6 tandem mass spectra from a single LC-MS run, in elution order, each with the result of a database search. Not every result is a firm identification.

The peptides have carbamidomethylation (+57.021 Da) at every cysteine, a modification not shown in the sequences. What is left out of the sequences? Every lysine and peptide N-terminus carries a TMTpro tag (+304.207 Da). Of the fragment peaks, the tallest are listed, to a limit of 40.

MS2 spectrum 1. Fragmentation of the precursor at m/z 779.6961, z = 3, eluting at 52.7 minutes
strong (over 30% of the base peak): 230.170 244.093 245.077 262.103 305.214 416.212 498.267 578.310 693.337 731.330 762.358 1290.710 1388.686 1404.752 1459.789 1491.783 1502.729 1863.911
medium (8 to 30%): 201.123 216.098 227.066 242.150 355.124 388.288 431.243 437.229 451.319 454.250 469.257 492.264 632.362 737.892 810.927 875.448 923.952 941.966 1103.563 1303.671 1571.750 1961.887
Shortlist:
1) GTDDS(+79.97)PKNSQEDLQD (confidence 0.85)
2) GTDDSPKNS(+79.97)QEDLQD (confidence 0.05)
Chemical formula: C80[13C]14H152N21[15N]4O41P
Monoisotopic mass: 2336.0666 Da
Measured neutral mass: 2336.066 Da
Order not fixed by the main ion series: G1-D3, S5-L13, Q14-D15
Annotation for the first candidate:
| m/z | ion |
|---|---|
| 262.103 | y2 |
| 578.310 | b3 |
| 693.337 | b4 |
| 244.093 | y2-H2O |
| 245.077 | y2-NH3 |
| 762.358 | b5-H3PO4 |
| 810.927 | b10-H3PO4++ |
| 875.448 | b11-H3PO4++ |
| 305.214 | whole tag |

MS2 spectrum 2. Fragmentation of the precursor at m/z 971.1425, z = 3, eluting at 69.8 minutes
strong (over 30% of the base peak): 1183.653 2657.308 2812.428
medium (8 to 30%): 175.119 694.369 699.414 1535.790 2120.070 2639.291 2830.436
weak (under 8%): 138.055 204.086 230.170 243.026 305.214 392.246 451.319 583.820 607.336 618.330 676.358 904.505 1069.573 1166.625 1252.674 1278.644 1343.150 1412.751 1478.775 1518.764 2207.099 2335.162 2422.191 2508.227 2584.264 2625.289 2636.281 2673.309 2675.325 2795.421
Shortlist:
1) SSGASPLSASEGPES(+79.97)PGSSRPSVAGLR (confidence 0.90)
Chemical formula: C111[13C]7H197N34[15N]2O47P
Monoisotopic mass: 2910.4045 Da
Measured neutral mass: 2910.406 Da
Order not fixed by the main ion series: S2-A4, P6-L7, S8-E11, G12-S15, P16-R20, P21-L26
Annotation:
| m/z | ion |
|---|---|
| 175.119 | y1 |
| 699.414 | y7 |
| 1183.653 | y12 |
| 392.246 | b1 |
| 607.336 | b4 |
| 694.369 | b5 |
| 904.505 | b7 |
| 1278.644 | b11 |
| 1069.573 | y11-NH3 |
| 1166.625 | y12-NH3 |
| 583.820 | y12-NH3++ |
| 1252.674 | y13-H3PO4 |
| 1478.775 | y15-H3PO4 |
| 1535.790 | y16-H3PO4 |
| 2120.070 | y22-H3PO4 |
| 2207.099 | y23-H3PO4 |
| 2335.162 | y25-H3PO4 |
| 2422.191 | y26-H3PO4 |
| 676.358 | b5-H2O |
| 305.214 | whole tag |

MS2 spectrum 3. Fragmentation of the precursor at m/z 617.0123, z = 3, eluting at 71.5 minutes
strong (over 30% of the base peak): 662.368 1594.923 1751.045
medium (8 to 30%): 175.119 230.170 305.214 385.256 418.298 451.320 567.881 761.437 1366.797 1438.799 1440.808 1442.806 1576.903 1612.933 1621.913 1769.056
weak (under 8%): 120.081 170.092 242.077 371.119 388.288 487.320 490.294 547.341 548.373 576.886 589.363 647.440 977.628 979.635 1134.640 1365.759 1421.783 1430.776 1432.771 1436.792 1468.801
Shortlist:
1) GQVFEKS(+79.97)PLR (confidence 0.55)
Measured neutral mass: 1848.015 Da
Annotation:
| m/z | ion |
|---|---|
| 175.119 | y1 |
| 385.256 | y3 |
| 490.294 | b2 |
| 589.363 | b3 |
| 1366.797 | b7-H3PO4 |
| 1576.903 | b9-H3PO4 |
| 120.081 | imm. F |
| 305.214 | whole tag |

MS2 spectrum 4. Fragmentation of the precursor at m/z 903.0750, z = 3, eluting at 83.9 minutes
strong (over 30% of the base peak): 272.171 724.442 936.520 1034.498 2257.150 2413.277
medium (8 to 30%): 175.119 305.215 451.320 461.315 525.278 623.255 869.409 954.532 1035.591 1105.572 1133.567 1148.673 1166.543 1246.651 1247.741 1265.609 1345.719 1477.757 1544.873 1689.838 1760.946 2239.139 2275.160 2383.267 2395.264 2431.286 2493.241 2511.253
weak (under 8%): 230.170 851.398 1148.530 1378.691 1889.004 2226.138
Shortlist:
1) RPPS(+79.97)PDVIVLS(+79.97)DSEQPSS(+79.97)PR (confidence 0.90)
2) RPPS(+79.97)PDVIVLS(+79.97)DSEQPS(+79.97)SPR (confidence 0.05)
Chemical formula: C100[13C]7H179N28[15N]2O45P3
Monoisotopic mass: 2706.2029 Da
Measured neutral mass: 2706.203 Da
Order not fixed by the main ion series: P2-D6, L10-Q15, P16-S18
Annotation for the first candidate:
| m/z | ion |
|---|---|
| 175.119 | y1 |
| 272.171 | y2 |
| 623.255 | y5 |
| 461.315 | b1 |
| 1034.498 | b6 |
| 1133.567 | b7 |
| 1246.651 | b8 |
| 1345.719 | b9 |
| 525.278 | y5-H3PO4 |
| 869.409 | y8-H3PO4 |
| 724.442 | b4-H3PO4 |
| 936.520 | b6-H3PO4 |
| 1035.591 | b7-H3PO4 |
| 1148.673 | b8-H3PO4 |
| 1247.741 | b9-H3PO4 |
| 1105.572 | a7 |
| 305.215 | whole tag |

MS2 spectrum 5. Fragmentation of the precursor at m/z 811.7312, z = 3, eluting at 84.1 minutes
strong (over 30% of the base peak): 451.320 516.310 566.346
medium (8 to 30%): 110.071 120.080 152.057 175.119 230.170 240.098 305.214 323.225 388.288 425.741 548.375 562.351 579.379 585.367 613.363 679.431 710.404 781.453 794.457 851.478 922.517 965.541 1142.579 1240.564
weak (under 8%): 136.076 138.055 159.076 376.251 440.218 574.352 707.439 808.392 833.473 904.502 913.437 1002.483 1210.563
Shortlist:
1) SS(+79.97)ITSAASSM(+15.99)DSLDIDK isolated at M+1 (confidence 0.40)
2) S(+79.97)SITSAASSM(+15.99)DSLDIDK isolated at M+1 (confidence 0.15)
3) SSIT(+79.97)SAASSM(+15.99)DSLDIDK isolated at M+1 (confidence 0.10)
4) SSITSAASS(+79.97)M(+15.99)DSLDIDK isolated at M+1 (confidence 0.05)
Measured neutral mass: 2432.172 Da (M+1 peak)
Annotation for the first candidate:
| m/z | ion |
|---|---|
| 451.320 | y1 |
| 566.346 | y2 |
| 679.431 | y3 |
| 794.457 | y4 |
| 1002.483 | b7 |
| 574.352 | b3-H3PO4 |
| 833.473 | b6-H3PO4 |
| 913.437 | b6-H2O |
| 904.502 | b7-H3PO4 |
| 305.214 | whole tag |

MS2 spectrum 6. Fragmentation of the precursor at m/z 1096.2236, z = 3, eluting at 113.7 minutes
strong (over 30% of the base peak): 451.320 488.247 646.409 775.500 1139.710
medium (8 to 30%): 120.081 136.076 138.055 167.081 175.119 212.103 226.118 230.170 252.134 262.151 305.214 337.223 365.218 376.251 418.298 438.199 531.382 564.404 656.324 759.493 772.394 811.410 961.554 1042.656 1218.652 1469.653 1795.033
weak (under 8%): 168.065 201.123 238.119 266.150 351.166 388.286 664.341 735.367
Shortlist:
1) LLEVSVPPGALDCWVFLS(+79.97)CLEVLQ(+0.98)R isolated at M+1 (confidence 0.40)
2) DLLLSHRNCLLPEDQLT(+79.97)ICCK (confidence 0.10)
Measured neutral mass: 3285.649 Da (M+1 peak)
Annotation for the first candidate:
| m/z | ion |
|---|---|
| 175.119 | y1 |
| 418.298 | b1 |
| 531.382 | b2 |
| 759.493 | b4 |
| 1042.656 | b7 |
| 226.118 | int. PGA |
| 252.134 | int. PPG |
| 120.081 | imm. F |
| 305.214 | whole tag |

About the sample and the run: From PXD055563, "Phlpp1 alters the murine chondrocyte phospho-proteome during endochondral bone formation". Source species: Mus musculus. Peptides were generated by digestion with trypsin. Acquisition instrument: Orbitrap Fusion Lumos.